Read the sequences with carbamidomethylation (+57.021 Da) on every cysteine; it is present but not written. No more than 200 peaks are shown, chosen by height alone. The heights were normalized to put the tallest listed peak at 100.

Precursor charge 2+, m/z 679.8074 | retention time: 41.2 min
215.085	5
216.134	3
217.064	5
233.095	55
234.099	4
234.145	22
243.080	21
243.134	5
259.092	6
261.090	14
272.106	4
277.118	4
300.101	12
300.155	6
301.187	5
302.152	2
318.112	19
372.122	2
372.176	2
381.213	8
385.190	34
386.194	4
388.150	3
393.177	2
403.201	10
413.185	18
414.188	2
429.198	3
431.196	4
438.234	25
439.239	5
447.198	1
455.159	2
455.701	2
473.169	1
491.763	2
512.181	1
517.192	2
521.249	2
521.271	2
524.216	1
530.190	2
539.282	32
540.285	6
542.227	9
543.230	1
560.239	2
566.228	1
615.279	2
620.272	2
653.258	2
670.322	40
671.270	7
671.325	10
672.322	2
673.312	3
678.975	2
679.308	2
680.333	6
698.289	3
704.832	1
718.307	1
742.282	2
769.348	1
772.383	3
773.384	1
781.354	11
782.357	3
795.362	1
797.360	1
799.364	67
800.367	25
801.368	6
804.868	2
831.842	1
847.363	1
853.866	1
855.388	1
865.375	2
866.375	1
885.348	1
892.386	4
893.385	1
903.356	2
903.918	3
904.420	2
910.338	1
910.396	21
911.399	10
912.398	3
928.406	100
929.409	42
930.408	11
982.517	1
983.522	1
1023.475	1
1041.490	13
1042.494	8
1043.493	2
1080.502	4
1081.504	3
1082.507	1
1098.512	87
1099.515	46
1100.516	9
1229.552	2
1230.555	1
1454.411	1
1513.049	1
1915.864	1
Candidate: EMGLQ[Deamidated]EMTGFSK
Assignment confidence: 90%
Modifications: deamidation on Q5; Theoretical neutral mass: 1357.5894 Da; Precursor mass error: +8.0 ppm; Share of listed intensity explained: 86%; Cleavages seen: 10 of 11; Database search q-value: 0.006; Stretches of unproven order: S11-K12
Fragment annotation: y2-H2O (216.134) | a2 (233.095) | a2 isotope (234.099) | y2 (234.145) | b2-H2O (243.080) | int LQ[Deamidated] (243.134) | int Q[Deamidated]E (259.092) | b2 (261.090) | b3-H2O (300.101) | int GLQ[Deamidated] (300.155) | int MGL (302.152) | b3 (318.112) | int LQ[Deamidated]E (372.176) | y3 (381.213) | int TGFS (393.177) | a4 (403.201) | b4-H2O (413.185) | b4-H2O isotope (414.188) | int GLQ[Deamidated]E (429.198) | b4 (431.196) | y4 (438.234) | y4 isotope (439.239) | y8-H2O^2+ (455.701) | y9^2+ (521.249) | y5-H2O (521.271) | y5 (539.282) | y5 isotope (540.285) | b5-H2O (542.227) | b5-H2O isotope (543.230) | b5 (560.239) | y11^2+ (615.279) | y6 (670.322) | b6-H2O (671.270) | y6 isotope (671.325) | y6 2nd isotope (672.322) | y7-H2O (781.354) | y7-H2O isotope (782.357) | y7 (799.364) | y7 isotope (800.367) | y7 2nd isotope (801.368) | b8-H2O (903.356) | y8-H2O (910.396) | y8-H2O isotope (911.399) | y8-H2O 2nd isotope (912.398) | y8 (928.406) | y8 isotope (929.409) | y8 2nd isotope (930.408) | y9-H2O (1023.475) | y9 (1041.490) | y9 isotope (1042.494) | y9 2nd isotope (1043.493) | y10-H2O (1080.502) | y10-H2O isotope (1081.504) | y10-H2O 2nd isotope (1082.507) | y10 (1098.512) | y10 isotope (1099.515) | y10 2nd isotope (1100.516) | y11 (1229.552) | y11 isotope (1230.555)

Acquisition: Digestion was done with trypsin. How were the spectra acquired? On Orbitrap Exploris 480, using HCD.